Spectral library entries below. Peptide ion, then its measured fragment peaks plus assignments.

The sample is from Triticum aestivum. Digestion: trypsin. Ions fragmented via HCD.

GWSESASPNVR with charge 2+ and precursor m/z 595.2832
[110.062,15]
[110.071,124]
[120.081,56]
[123.055,14]
[129.102,132]
[130.065,364]
[130.084,35]
[131.081,17] internal SA-CO
[132.081,460]
[136.076,36]
[143.082,33]
[145.097,25]
[147.113,60]
[158.093,15] y1-NH3
[159.077,25] internal SA
[159.092,167] imm. W
[169.077,20]
[170.060,17]
[171.077,45]
[171.092,23]
[175.119,196] y1
[184.108,15] internal PN-CO
[187.087,296]
[189.087,128] internal SE-CO
[195.087,24]
[196.072,49]
[198.103,21]
[199.070,29] internal SE-H2O
[199.091,48]
[199.181,15]
[201.124,15]
[202.082,22]
[209.093,18]
[212.103,54] internal PN
[214.083,89]
[216.114,577] a2
[217.082,133] internal SE
[225.773,16]
[226.096,17] b2-H2O
[227.082,15]
[243.145,20]
[244.108,573] b2
[248.161,32]
[256.094,14]
[268.096,14]
[274.187,32] y2
[286.101,39] internal SES-H2O
[286.661,19] y5++
[294.157,29]
[304.113,42] internal SES
[311.173,34] internal PNV
[313.132,60] b3-H2O
[325.117,17]
[329.144,14]
[331.141,68] b3
[335.193,30]
[356.691,19] y7-H2O++
[357.143,30]
[371.201,38] y3-NH3
[388.230,16] y3
[398.209,17]
[414.169,21]
[428.252,28]
[442.171,34] b4-H2O
[446.716,17]
[451.230,16]
[455.721,18]
[464.728,47] y9-H2O++
[468.257,136] y4-NH3
[469.254,24]
[478.244,15]
[482.241,25]
[485.284,342] y4
[492.251,15]
[538.278,17]
[545.797,17]
[554.316,26]
[555.292,40] y5-NH3
[556.284,16]
[562.845,43]
[563.338,36]
[567.320,18]
[572.316,438] y5
[577.313,43]
[630.316,22]
[643.353,405] y6
[669.442,28]
[697.430,36]
[712.370,46] y7-H2O
[730.385,813] y7
[841.418,72] y8-H2O
[844.443,21]
[859.429,346] y8
[868.350,15]
[882.516,23]
[896.512,40]
[916.454,24]
[928.447,108] y9-H2O
[946.460,1000] y9
[1042.489,52]
Reliability: 0.99

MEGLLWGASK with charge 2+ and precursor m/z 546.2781
[110.072,125]
[120.081,335]
[122.061,44]
[129.103,208] y1-H2O
[130.066,60]
[130.087,81] y1-NH3
[136.077,138]
[140.071,46]
[141.067,31] internal AS-H2O
[141.103,51]
[143.118,75] internal GL-CO
[147.113,178] y1
[158.096,31]
[159.077,44] internal AS
[159.092,278] imm. W
[165.056,33]
[167.083,39]
[169.061,40] internal EG-H2O
[169.098,51]
[170.064,165]
[171.114,84] internal GL
[175.119,168]
[182.082,75]
[184.074,65]
[185.056,43]
[185.093,44]
[187.072,48] internal EG
[188.075,617]
[191.119,72]
[193.098,36]
[198.059,54]
[199.181,47] internal LL-CO
[200.139,34]
[202.084,87]
[215.086,71]
[216.071,45]
[216.099,46] internal GAS
[216.136,89] y2-H2O
[225.781,79]
[227.177,31] internal LL
[230.078,210]
[233.096,1000] a2
[234.146,285] y2
[239.105,41]
[244.112,44]
[254.152,36]
[261.091,500] b2
[271.178,40]
[272.174,42]
[282.146,36]
[284.091,32]
[284.197,115] internal GLL
[288.205,48]
[300.162,134]
[301.117,104]
[305.184,192] y3
[315.146,98] internal WGA
[318.113,519] b3
[357.191,70] internal LWG
[362.204,675] y4
[367.237,49]
[384.167,32]
[384.262,38]
[395.234,41]
[401.289,87]
[402.179,40] internal WGAS
[403.205,120] a4
[412.258,48]
[413.245,44]
[428.226,38]
[431.195,39] b4
[470.272,38]
[485.752,32]
[516.316,88]
[527.297,40]
[530.271,44] y5-H2O
[531.264,44]
[548.284,771] y5
[554.310,30]
[570.345,59]
[571.330,33]
[579.313,31]
[581.304,32]
[598.340,44]
[627.349,51]
[638.331,35]
[644.374,169]
[645.389,51]
[661.369,520] y6
[720.422,31]
[774.451,102] y7
[791.442,263]
[809.444,30]
[831.473,740] y8
[862.480,164]
[865.460,31]
[942.514,85] y9-H2O
[960.518,323] y9
[977.508,45]
[987.495,68]
Reliability: 0.99

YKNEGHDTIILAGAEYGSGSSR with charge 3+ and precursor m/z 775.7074
[110.072,279] imm. H
[120.081,157]
[129.066,83] internal AG
[129.103,505]
[130.050,42]
[130.087,125]
[136.076,514] imm. Y
[147.113,155]
[155.083,42]
[157.134,91]
[158.093,53] y1-NH3
[169.134,84]
[173.093,45] internal AE-CO
[175.120,262] y1
[195.089,139] internal GH
[199.182,128] internal II-CO
[200.104,48] internal AGA
[201.089,89] internal AE
[201.125,47]
[215.140,84] internal TI
[225.760,72]
[225.787,87]
[227.176,56] internal II
[235.108,63]
[242.151,47] internal LAG
[249.161,42]
[258.109,51] internal GAE
[258.144,44]
[292.169,56] b2
[329.148,59] internal AGAE
[358.151,52]
[406.206,132] b3
[456.717,57]
[464.206,78] b8-H2O++
[464.700,80] b8-NH3++
[473.209,169] b8++
[479.226,54]
[493.238,158] y5
[506.749,103]
[507.250,117]
[507.996,42]
[508.732,53]
[515.751,274]
[520.748,192] b9-H2O++
[529.751,410] b9++
[533.229,53] y6-NH3
[550.260,592] y6
[556.268,52]
[564.285,45]
[565.270,97]
[566.263,50]
[572.297,129]
[575.324,52]
[577.288,83] b10-H2O++
[586.291,307] b10++
[593.784,47]
[599.300,95]
[602.366,59]
[603.367,311]
[621.810,72]
[628.836,52]
[642.834,155] b11++
[650.309,57]
[678.346,66] b12++
[706.863,65] b13++
[713.321,618] y7
[729.333,48] b6
[739.348,48]
[742.382,55] b14++
[757.391,120]
[758.389,146]
[767.357,127]
[825.352,50]
[842.369,380] y8
[843.362,201]
[844.380,66]
[882.394,62]
[913.399,293] y9
[914.414,95]
[927.392,52] b8-H2O
[943.381,67]
[945.411,97] b8
[953.423,56]
[970.424,1000] y10
[993.497,61]
[999.469,91]
[1023.466,52]
[1024.454,48]
[1030.505,66] a9
[1040.481,66] b9-H2O
[1041.460,726] y11
[1058.494,351] b9
[1107.989,56]
[1129.477,63]
[1154.560,334] y12
[1171.577,237] b10
[1177.563,61]
[1216.488,73]
[1267.653,86]
[1285.651,56]
Reliability: 0.98